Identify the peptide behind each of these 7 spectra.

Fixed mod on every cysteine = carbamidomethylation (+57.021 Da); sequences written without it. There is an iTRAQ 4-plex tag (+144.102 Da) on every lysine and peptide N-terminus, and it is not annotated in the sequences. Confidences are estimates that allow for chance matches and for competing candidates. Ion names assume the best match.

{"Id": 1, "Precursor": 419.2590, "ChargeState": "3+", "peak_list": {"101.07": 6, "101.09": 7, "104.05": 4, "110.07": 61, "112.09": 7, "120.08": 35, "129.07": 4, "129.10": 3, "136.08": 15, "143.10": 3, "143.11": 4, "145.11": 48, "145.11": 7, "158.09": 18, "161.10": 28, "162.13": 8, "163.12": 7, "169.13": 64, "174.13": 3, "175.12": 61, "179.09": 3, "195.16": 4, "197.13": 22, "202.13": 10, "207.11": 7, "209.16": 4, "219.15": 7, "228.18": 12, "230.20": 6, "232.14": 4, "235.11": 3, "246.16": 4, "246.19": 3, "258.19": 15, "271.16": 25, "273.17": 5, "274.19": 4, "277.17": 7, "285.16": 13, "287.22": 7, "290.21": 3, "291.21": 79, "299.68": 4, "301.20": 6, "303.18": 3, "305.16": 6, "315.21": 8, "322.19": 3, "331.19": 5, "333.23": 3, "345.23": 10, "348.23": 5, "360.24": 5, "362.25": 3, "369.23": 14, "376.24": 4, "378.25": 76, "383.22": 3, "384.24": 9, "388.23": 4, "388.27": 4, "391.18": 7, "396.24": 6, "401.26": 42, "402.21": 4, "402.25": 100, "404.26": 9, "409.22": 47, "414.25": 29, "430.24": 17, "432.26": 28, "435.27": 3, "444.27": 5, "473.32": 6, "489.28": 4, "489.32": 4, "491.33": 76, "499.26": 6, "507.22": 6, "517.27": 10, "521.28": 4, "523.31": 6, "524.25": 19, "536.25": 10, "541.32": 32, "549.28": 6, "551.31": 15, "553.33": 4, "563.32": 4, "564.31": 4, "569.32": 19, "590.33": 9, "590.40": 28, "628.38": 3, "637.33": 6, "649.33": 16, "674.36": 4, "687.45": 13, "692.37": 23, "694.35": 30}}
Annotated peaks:
- 291.21: y1
- 378.25: y2
- 491.33: y3
- 590.40: y4
- 687.45: y5
- 258.19: b1
- 345.23: b2
- 432.26: b3
- 569.32: b4
- 285.16: b4(2+)
- 383.22: b6(2+)
- 274.19: y1-NH3
- 360.24: y2-H2O
- 473.32: y3-H2O
- 414.25: b3-H2O
- 551.31: b4-H2O
- 230.20: a1
- 404.26: a3
- 541.32: a4
- 110.07: immonium H
- 145.11: tag ion
Sequence: LSSHPVLSK
Confidence: firm
Next best: nothing close

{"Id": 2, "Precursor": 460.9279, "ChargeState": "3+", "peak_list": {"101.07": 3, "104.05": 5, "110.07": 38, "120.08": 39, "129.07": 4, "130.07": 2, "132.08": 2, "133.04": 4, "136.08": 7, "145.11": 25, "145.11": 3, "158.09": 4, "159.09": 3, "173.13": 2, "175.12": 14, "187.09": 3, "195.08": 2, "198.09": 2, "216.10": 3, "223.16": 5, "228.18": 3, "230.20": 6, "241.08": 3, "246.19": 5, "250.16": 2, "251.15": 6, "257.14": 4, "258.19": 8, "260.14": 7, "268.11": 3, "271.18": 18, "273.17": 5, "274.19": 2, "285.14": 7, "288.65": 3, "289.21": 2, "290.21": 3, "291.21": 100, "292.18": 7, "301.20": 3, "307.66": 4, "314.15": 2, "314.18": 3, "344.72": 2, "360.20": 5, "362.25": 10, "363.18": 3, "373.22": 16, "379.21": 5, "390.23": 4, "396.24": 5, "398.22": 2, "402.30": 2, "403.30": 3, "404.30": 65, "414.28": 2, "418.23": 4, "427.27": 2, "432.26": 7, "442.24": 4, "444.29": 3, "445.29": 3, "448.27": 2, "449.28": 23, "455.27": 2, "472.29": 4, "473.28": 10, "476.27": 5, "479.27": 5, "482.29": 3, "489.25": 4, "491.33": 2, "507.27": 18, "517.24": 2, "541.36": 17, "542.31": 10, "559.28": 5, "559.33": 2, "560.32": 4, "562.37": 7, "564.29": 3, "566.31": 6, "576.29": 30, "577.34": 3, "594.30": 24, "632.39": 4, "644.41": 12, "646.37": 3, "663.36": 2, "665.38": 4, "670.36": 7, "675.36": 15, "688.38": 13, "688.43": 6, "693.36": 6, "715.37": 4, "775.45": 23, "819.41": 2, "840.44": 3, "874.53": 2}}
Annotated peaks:
- 291.21: y1
- 404.30: y2
- 541.36: y3
- 271.18: y3(2+)
- 688.43: y4
- 344.72: y4(2+)
- 874.53: y6
- 292.18: b1
- 379.21: b2
- 507.27: b3
- 594.30: b4
- 693.36: b5
- 840.44: b6
- 489.25: b7(2+)
- 274.19: y1-NH3
- 576.29: b4-H2O
- 675.36: b5-H2O
- 479.27: a3
- 566.31: a4
- 665.38: a5
- 198.09: int SQ-H2O
- 216.10: int SQ
- 223.16: int HL-CO
- 251.15: int HL
- 257.14: int FH-CO
- 285.14: int FH
- 398.22: int FHL
- 101.07: immonium Q
- 110.07: immonium H
- 120.08: immonium F
- 145.11: tag ion
Sequence: FSQSVFHLK
Confidence: good
Next best: nothing close

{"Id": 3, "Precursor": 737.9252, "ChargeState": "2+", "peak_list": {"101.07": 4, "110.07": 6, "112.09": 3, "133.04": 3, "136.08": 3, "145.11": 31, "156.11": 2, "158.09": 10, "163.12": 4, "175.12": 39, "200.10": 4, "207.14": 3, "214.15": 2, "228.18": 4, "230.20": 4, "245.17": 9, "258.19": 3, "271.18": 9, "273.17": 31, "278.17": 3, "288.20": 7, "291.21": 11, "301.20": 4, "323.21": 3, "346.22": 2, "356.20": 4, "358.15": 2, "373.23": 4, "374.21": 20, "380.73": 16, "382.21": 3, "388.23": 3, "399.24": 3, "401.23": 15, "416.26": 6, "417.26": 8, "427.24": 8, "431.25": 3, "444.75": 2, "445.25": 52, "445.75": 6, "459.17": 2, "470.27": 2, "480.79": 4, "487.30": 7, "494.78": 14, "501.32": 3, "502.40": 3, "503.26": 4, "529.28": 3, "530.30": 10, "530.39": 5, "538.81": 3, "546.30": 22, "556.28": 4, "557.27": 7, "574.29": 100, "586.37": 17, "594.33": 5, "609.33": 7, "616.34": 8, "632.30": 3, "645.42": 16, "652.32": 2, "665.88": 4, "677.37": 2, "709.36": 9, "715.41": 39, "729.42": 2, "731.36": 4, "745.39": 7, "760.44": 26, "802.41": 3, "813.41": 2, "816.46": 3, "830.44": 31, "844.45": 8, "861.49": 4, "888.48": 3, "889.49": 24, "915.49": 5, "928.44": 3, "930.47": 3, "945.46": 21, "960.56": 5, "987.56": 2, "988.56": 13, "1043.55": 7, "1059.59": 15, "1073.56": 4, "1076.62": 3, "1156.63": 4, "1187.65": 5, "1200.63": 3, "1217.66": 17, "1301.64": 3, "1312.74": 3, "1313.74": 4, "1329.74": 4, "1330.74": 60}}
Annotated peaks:
- 175.12: y1
- 288.20: y2
- 416.26: y3
- 487.30: y4
- 586.37: y5
- 715.41: y6
- 830.44: y7
- 945.46: y8
- 1217.66: y9
- 609.33: y9(2+)
- 258.19: b1
- 530.39: b2
- 645.42: b3
- 760.44: b4
- 889.49: b5
- 445.25: b5(2+)
- 988.56: b6
- 494.78: b6(2+)
- 1059.59: b7
- 530.30: b7(2+)
- 1187.65: b8
- 594.33: b8(2+)
- 158.09: y1-NH3
- 271.18: y2-NH3
- 399.24: y3-NH3
- 470.27: y4-NH3
- 813.41: y7-NH3
- 928.44: y8-NH3
- 1200.63: y9-NH3
- 230.20: a1
- 502.40: a2
- 861.49: a5
- 960.56: a6
- 729.42: precursor-NH3(2+)
- 200.10: int AQ
- 388.23: int KD
- 459.17: int DDEV
- 503.26: int KDD
- 632.30: int KDDE
- 101.07: immonium Q
- 112.09: immonium R-NH3
- 145.11: tag ion
Sequence: LKDDEVAQLR
Confidence: firm
Next best: nothing close

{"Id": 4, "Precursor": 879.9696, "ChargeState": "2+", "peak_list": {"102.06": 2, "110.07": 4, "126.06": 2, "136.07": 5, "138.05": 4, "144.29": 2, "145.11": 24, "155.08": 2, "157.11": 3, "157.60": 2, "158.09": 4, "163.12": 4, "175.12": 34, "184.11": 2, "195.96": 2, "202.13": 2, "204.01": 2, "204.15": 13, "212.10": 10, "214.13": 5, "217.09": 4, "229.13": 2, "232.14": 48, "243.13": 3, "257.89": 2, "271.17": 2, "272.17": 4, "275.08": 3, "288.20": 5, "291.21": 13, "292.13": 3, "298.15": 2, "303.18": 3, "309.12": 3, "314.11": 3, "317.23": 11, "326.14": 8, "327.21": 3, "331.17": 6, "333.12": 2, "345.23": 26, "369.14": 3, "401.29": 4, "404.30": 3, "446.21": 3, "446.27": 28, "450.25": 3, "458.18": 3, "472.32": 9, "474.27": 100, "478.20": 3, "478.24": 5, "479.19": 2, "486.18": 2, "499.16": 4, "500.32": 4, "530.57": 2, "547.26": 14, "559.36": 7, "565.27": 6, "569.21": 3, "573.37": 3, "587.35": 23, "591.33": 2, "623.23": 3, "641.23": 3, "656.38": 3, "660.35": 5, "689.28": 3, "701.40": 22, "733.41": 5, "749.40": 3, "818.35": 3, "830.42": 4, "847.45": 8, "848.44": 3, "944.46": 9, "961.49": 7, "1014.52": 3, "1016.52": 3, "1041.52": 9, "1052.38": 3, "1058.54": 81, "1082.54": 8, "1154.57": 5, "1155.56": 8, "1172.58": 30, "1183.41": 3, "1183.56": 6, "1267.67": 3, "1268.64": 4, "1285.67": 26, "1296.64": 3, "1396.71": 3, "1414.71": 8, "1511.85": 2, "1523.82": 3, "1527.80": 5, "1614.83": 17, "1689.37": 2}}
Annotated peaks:
- 175.12: y1
- 288.20: y2
- 401.29: y3
- 472.32: y4
- 573.37: y5
- 733.41: y6
- 847.45: y7
- 961.49: y8
- 1058.54: y9
- 1172.58: y10
- 1285.67: y11
- 1414.71: y12
- 1527.80: y13
- 232.14: b1
- 345.23: b2
- 474.27: b3
- 587.35: b4
- 701.40: b5
- 157.11: y1-H2O
- 158.09: y1-NH3
- 271.17: y2-NH3
- 830.42: y7-NH3
- 944.46: y8-NH3
- 1041.52: y9-NH3
- 1154.57: y10-H2O
- 1155.56: y10-NH3
- 1268.64: y11-NH3
- 1396.71: y12-H2O
- 327.21: b2-H2O
- 204.15: a1
- 317.23: a2
- 446.27: a3
- 559.36: a4
- 184.11: int NP-CO
- 212.10: int NP
- 243.13: int LE
- 275.08: int NC
- 326.14: int NPN
- 333.12: int CTA
- 446.21: int CTAL
- 486.18: int PNNC
- 102.06: immonium E
- 145.11: tag ion
Sequence: SLELNPNNCTALLR
Confidence: firm
Next best: nothing close

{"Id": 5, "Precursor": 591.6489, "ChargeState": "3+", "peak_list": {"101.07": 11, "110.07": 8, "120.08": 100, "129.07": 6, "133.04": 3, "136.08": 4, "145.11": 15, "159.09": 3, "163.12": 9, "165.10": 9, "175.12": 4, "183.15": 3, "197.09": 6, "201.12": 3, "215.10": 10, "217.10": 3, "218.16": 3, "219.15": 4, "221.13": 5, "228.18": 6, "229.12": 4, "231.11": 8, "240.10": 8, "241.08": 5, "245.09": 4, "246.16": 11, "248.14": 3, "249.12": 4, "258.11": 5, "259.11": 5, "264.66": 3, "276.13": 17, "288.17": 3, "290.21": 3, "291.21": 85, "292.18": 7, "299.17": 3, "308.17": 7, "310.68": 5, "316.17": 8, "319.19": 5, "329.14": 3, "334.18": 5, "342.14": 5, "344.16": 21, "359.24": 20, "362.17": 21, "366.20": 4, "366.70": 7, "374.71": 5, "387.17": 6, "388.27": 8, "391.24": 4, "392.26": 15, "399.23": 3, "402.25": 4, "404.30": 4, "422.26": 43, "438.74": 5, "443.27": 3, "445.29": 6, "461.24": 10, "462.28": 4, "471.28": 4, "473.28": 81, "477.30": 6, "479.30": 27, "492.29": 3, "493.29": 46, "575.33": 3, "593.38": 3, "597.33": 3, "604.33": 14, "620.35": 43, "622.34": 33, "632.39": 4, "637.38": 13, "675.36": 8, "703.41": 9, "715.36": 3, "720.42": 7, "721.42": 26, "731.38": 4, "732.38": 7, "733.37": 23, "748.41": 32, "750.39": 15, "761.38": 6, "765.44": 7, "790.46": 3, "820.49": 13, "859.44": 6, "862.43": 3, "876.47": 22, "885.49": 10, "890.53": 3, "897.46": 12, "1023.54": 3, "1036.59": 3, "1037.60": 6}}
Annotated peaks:
- 291.21: y1
- 422.26: y2
- 493.29: y3
- 622.34: y4
- 750.39: y5
- 897.46: y6
- 246.16: b1
- 359.24: b2
- 473.28: b3
- 620.35: b4
- 748.41: b5
- 876.47: b6
- 1023.54: b7
- 604.33: y4-H2O
- 732.38: y5-H2O
- 733.37: y5-NH3
- 366.70: y5-H2O(2+)
- 731.38: b5-NH3
- 859.44: b6-NH3
- 218.16: a1
- 445.29: a3
- 720.42: a5
- 240.10: int QE-H2O
- 248.14: int FQ-CO
- 258.11: int QE
- 276.13: int FQ
- 329.14: int QEA
- 101.07: immonium Q
- 120.08: immonium F
- 145.11: tag ion
Sequence: TINFQQFQEAMK
Confidence: firm
Next best: nothing close

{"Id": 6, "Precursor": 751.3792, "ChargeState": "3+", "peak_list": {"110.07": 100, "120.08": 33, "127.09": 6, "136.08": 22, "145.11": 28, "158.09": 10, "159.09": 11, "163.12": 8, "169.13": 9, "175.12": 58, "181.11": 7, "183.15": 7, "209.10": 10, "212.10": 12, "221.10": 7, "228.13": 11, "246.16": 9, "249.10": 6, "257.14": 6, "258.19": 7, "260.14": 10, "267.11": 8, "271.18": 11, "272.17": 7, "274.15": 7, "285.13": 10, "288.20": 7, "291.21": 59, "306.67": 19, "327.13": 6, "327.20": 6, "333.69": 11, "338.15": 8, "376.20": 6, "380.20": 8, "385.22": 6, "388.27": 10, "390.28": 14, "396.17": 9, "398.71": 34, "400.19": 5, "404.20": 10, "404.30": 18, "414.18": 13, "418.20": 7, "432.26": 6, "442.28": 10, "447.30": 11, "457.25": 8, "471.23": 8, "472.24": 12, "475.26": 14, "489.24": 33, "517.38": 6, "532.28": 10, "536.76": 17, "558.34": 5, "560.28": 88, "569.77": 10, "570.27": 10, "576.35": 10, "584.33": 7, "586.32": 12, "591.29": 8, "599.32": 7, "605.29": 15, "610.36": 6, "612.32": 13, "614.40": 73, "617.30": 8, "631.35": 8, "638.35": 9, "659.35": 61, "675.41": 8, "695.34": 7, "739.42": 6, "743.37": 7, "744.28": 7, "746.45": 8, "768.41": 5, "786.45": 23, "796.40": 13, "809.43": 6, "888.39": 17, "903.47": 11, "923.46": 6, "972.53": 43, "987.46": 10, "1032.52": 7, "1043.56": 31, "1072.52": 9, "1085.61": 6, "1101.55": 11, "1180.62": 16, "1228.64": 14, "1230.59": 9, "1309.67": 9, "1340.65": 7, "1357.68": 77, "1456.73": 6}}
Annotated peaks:
- 175.12: y1
- 288.20: y2
- 614.40: y6
- 786.45: y8
- 972.53: y9
- 1043.56: y10
- 1180.62: y11
- 1309.67: y12
- 1456.73: y13
- 260.14: b1
- 418.20: b3
- 489.24: b4
- 560.28: b5
- 659.35: b6
- 796.40: b7
- 398.71: b7(2+)
- 472.24: b8(2+)
- 1072.52: b9
- 536.76: b9(2+)
- 605.29: b10(2+)
- 158.09: y1-NH3
- 271.18: y2-NH3
- 400.19: b3-H2O
- 471.23: b4-H2O
- 532.28: a5
- 631.35: a6
- 768.41: a7
- 181.11: int HA-CO
- 209.10: int HA
- 228.13: int GVA
- 249.10: int EH-H2O
- 257.14: int HF-CO
- 267.11: int EH
- 285.13: int HF
- 327.20: int GVAV
- 338.15: int EHA
- 396.17: int HFE-H2O
- 414.18: int HFE
- 110.07: immonium H
- 120.08: immonium F
- 159.09: immonium W
- 145.11: tag ion
Sequence: DGTAAVHFEHAWGDGVAVLR
Confidence: firm
Next best: nothing close

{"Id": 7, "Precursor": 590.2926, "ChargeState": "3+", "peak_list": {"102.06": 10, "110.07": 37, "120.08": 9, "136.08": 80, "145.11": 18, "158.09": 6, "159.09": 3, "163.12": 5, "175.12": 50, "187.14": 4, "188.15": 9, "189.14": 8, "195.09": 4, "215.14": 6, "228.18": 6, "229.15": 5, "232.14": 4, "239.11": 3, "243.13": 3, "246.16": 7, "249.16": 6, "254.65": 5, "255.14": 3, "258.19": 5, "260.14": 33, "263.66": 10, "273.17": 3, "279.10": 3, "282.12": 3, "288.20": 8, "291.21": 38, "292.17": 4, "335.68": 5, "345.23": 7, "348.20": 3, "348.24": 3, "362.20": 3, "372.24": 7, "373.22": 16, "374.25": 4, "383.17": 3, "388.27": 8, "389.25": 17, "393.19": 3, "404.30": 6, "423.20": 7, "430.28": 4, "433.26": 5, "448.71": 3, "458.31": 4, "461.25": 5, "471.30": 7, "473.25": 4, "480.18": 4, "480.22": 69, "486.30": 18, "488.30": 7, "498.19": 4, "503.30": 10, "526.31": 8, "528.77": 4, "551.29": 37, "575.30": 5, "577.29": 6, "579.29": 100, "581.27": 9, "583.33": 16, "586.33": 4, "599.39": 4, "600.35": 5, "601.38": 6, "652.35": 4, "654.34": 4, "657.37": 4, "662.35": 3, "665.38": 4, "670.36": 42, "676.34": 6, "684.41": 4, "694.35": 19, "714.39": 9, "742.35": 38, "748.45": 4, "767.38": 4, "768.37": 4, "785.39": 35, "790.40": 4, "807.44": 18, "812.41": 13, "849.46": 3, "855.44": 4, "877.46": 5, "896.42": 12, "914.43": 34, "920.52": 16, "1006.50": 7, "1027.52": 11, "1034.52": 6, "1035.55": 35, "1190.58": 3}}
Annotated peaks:
- 175.12: y1
- 288.20: y2
- 389.25: y3
- 526.31: y4
- 263.66: y4(2+)
- 583.33: y5
- 292.17: y5(2+)
- 670.36: y6
- 335.68: y6(2+)
- 785.39: y7
- 914.43: y8
- 1027.52: y9
- 1190.58: y10
- 260.14: b1
- 423.20: b2
- 480.22: b3
- 579.29: b4
- 742.35: b5
- 855.44: b6
- 158.09: y1-NH3
- 254.65: y4-H2O(2+)
- 255.14: y4-NH3(2+)
- 652.35: y6-H2O
- 767.38: y7-H2O
- 768.37: y7-NH3
- 896.42: y8-H2O
- 448.71: y8-H2O(2+)
- 232.14: a1
- 551.29: a4
- 187.14: int TL-CO
- 195.09: int GH
- 215.14: int TL
- 239.11: int HT
- 243.13: int LE
- 282.12: int SGH
- 383.17: int SGHT
- 102.06: immonium E
- 110.07: immonium H
- 136.08: immonium Y
- 145.11: tag ion
Sequence: DYGVYLEDSGHTLR
Confidence: firm
Next best: nothing close

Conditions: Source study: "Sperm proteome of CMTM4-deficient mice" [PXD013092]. The sample is from Mus musculus. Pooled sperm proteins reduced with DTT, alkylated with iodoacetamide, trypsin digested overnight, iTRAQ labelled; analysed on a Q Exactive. Recorded for this sample: material: sperm; itraq mix: Cmtm4 knockout and wild type. Digested with trypsin. For these measurements the instrument was Q Exactive.